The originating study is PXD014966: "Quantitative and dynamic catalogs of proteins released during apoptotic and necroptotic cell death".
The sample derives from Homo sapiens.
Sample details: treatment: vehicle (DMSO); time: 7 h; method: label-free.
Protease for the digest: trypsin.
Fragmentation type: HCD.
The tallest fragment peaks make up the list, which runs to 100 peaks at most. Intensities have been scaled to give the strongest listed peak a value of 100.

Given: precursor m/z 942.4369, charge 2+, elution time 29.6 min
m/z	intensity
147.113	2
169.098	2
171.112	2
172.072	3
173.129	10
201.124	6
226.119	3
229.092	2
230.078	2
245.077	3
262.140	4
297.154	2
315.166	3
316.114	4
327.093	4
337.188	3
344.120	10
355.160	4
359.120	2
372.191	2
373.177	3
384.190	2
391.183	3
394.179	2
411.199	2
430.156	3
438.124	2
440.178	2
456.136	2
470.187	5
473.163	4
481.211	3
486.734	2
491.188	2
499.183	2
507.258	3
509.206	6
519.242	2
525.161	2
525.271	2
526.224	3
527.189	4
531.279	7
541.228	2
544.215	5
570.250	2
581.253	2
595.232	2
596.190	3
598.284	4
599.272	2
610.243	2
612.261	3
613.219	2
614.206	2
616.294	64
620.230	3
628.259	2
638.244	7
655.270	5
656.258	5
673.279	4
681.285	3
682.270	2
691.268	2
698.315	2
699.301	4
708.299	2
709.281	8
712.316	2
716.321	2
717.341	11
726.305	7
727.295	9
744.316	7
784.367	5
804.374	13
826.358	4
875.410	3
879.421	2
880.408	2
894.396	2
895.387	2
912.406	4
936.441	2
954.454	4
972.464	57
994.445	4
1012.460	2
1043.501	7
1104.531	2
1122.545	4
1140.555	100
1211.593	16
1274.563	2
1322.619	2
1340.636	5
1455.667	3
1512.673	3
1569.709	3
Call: SLNGGDEAPAPASTPQEDK, high, 99%
Modifications: none
Error: +2.5 ppm
Bonds covered: 17 of 18
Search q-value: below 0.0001
Protein match: Differentially expressed in FDCP 6 homolog (DEF6, Q9H4E7)
Organism: Homo sapiens
Measured neutral mass: 1882.859 Da
Assignments: {"y1": 147.113, "int. AP": 169.098, "int. NG": 172.072, "a2": 173.129, "b2": 201.124, "int. PQ": 226.119, "int. NGG": 229.092, "int. GGD": 230.078, "int. DE": 245.077, "y2": 262.140, "b3-H2O": 297.154, "b3": 315.166, "int. DEA": 316.114, "int. APAP": 337.188, "int. NGGD": 344.120, "b4-NH3": 355.160, "int. GGDE": 359.120, "b4": 372.191, "y3": 391.183, "b5-H2O": 411.199, "int. PQED": 470.187, "y9 2+": 486.734, "y4": 519.242, "int. PAPAST": 525.271, "b6-H2O": 526.224, "y5-H2O": 598.284, "y5-NH3": 599.272, "y5": 616.294, "b7-H2O": 655.270, "b7-NH3": 656.258, "b7": 673.279, "a8": 716.321, "y6": 717.341, "b8-H2O": 726.305, "b8-NH3": 727.295, "b8": 744.316, "y7": 804.374, "y8": 875.410, "b10-H2O": 894.396, "b10-NH3": 895.387, "b10": 912.406, "y9-H2O": 954.454, "y9": 972.464, "y10": 1043.501, "y11-H2O": 1122.545, "y11": 1140.555, "y12": 1211.593, "y13-H2O": 1322.619, "y13": 1340.636, "y14": 1455.667, "y15": 1512.673, "y16": 1569.709}